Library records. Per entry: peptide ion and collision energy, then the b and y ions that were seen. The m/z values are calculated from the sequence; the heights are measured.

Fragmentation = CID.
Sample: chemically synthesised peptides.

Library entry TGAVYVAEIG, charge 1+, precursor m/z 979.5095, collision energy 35
#1 [492.245,10] b5+
#2 [591.314,60] b6+
#3 [651.335,20] y6+
#4 [662.351,40] b7+
#5 [791.393,250] b8+
#6 [904.477,1000] b9+

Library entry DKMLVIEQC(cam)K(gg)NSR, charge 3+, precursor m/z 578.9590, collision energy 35
#1 [175.119,28] y1+
#2 [244.129,153] b2+
#3 [244.631,69] b4++
#4 [262.151,125] y2+
#5 [309.670,42] y4++
#6 [375.170,167] b3+
#7 [376.194,417] y3+
#8 [389.685,194] y5++
#9 [415.228,56] b7++
#10 [453.714,222] y6++
#11 [479.257,14] b8++
#12 [488.254,292] b4+
#13 [518.235,625] y7++
#14 [559.273,111] b9++
#15 [587.322,347] b5+
#16 [618.332,319] y4+
#17 [624.312,791] y9++
#18 [680.342,569] b10++
#19 [700.406,431] b6+
#20 [737.363,194] b11++
#21 [746.374,1000] y11++
#22 [778.362,472] y5+
#23 [780.879,42] b12++
#24 [810.421,28] y12++
#25 [829.449,153] b7+
#26 [906.421,292] y6+
#27 [957.507,69] b8+
#28 [1035.464,167] y7+
#29 [1117.538,14] b9+
#30 [1148.548,56] y8+

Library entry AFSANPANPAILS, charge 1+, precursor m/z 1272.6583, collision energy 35
#1 [491.225,20] b5+
#2 [500.308,40] y5+
#3 [588.278,20] b6+
#4 [614.351,40] y6+
#5 [659.315,30] b7+
#6 [685.388,20] y7+
#7 [773.358,330] b8+
#8 [782.441,190] y8+
#9 [870.410,20] b9+
#10 [896.484,80] y9+
#11 [941.448,100] b10+
#12 [967.521,20] y10+
#13 [1054.532,760] b11+
#14 [1167.616,1000] b12+

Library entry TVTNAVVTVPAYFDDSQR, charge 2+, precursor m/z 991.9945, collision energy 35
#1 [586.320,30] b6+
#2 [620.263,10] y5+
#3 [685.388,50] b7+
#4 [767.332,30] y6+
#5 [786.436,30] b8+
#6 [885.504,80] b9+
#7 [930.395,20] y7+
#8 [982.557,80] b10+
#9 [1098.485,1000] y9+
#10 [1197.553,140] y10+
#11 [1298.601,220] y11+
#12 [1397.670,170] y12+
#13 [1496.738,40] y13+

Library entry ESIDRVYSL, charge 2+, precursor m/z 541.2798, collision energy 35
#1 [217.082,29] b2+
#2 [219.134,1000] y2+
#3 [330.166,14] b3+
#4 [350.685,29] b6++
#5 [382.197,435] y3+
#6 [432.217,29] b7++
#7 [433.243,58] y7++
#8 [445.193,29] b4+
#9 [475.733,681] b8++
#10 [476.759,203] y8++
#11 [481.266,72] y4+
#12 [601.294,58] b5+
#13 [637.367,101] y5+
#14 [700.362,275] b6+
#15 [752.394,174] y6+
#16 [863.426,551] b7+
#17 [865.478,145] y7+
#18 [950.458,232] b8+
#19 [952.510,14] y8+

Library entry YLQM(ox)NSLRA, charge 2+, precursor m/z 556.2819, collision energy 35
#1 [246.156,250] y2+
#2 [277.155,300] b2+
#3 [359.240,170] y3+
#4 [405.213,160] b3+
#5 [418.208,970] y7++
#6 [446.272,230] y4+
#7 [474.750,290] y8++
#8 [511.758,850] b8++
#9 [560.315,70] y5+
#10 [666.292,60] b5+
#11 [707.350,560] y6+
#12 [753.324,40] b6+
#13 [835.409,1000] y7+
#14 [866.408,70] b7+
#15 [948.493,30] y8+